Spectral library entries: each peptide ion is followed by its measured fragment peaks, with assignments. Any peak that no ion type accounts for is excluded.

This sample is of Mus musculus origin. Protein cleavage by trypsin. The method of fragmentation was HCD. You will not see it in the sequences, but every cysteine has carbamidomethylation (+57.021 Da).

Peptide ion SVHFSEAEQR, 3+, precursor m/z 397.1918
84.045	56	Imm-E-H2O
101.071	23	Imm-Q
102.055	62	Imm-E
110.071	79	Imm-H
120.081	65	Imm-F
159.113	40	a2
175.119	78	y1
286.149	30	y2-NH3
303.177	100	y2
306.155	21	b3-H2O
324.169	51	b3
414.206	37	y3-H2O
432.220	85	y3
471.236	21	b4
503.256	60	y4
558.263	16	b5
Assignment confidence: secure